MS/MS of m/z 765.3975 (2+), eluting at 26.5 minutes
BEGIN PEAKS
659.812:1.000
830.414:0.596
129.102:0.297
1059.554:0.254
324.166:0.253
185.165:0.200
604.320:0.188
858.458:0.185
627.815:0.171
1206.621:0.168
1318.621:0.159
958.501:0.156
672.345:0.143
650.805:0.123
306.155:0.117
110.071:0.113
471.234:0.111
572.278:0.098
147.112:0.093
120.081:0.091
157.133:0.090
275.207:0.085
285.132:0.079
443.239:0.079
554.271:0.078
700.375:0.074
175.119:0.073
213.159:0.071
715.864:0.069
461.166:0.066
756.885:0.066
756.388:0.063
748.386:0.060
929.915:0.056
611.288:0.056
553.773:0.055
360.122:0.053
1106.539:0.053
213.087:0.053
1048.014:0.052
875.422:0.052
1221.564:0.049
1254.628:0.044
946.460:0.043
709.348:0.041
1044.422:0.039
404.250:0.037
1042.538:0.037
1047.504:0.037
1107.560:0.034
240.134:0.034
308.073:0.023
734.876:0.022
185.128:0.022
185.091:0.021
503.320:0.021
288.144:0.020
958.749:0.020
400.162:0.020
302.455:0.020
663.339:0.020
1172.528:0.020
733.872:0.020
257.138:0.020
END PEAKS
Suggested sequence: VSHFTKPEPFANR, 99%
PTMs: none; Monoisotopic mass: 1528.7787 Da; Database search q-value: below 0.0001; From protein: 1,4-alpha-glucan branching enzyme (100118463, A0A7M7H6I2); Neutral mass: 1528.780 Da; Stretches of unproven order: P7-E8, P9-N12
Explained peaks:
BEGIN PEAKS
659.812:1.000 <?>
830.414:0.596 <y7>
129.102:0.297 <?>
1059.554:0.254 <y9>
324.166:0.253 <b3>
185.165:0.200 <?>
604.320:0.188 <y5>
858.458:0.185 <?>
627.815:0.171 <?>
1206.621:0.168 <y10>
1318.621:0.159 <?>
958.501:0.156 <y8>
672.345:0.143 <y11 2+>
650.805:0.123 <?>
306.155:0.117 <b3-H2O>
110.071:0.113 <immonium H>
471.234:0.111 <b4>
572.278:0.098 <b5>
147.112:0.093 <?>
120.081:0.091 <immonium F>
157.133:0.090 <?>
275.207:0.085 <?>
285.132:0.079 <internal HF>
443.239:0.079 <a4>
554.271:0.078 <b5-H2O>
700.375:0.074 <b6>
175.119:0.073 <y1>
213.159:0.071 <?>
715.864:0.069 <y12 2+>
461.166:0.066 <?>
756.885:0.066 <precursor-NH3 2+>
756.388:0.063 <precursor-H2O 2+>
748.386:0.060 <?>
929.915:0.056 <?>
611.288:0.056 <?>
553.773:0.055 <?>
360.122:0.053 <?>
1106.539:0.053 <?>
213.087:0.053 <?>
1048.014:0.052 <?>
875.422:0.052 <?>
1221.564:0.049 <?>
1254.628:0.044 <?>
946.460:0.043 <?>
709.348:0.041 <?>
1044.422:0.039 <?>
404.250:0.037 <?>
1042.538:0.037 <y9-NH3>
1047.504:0.037 <?>
1107.560:0.034 <?>
240.134:0.034 <?>
308.073:0.023 <?>
734.876:0.022 <?>
185.128:0.022 <?>
185.091:0.021 <?>
503.320:0.021 <?>
288.144:0.020 <?>
958.749:0.020 <?>
400.162:0.020 <?>
302.455:0.020 <?>
663.339:0.020 <y11-H2O 2+>
1172.528:0.020 <?>
733.872:0.020 <?>
257.138:0.020 <internal HF-CO>
END PEAKS

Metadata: Sample: Nasonia vitripennis. The sample was digested using trypsin. MS instrument: Q Exactive HF.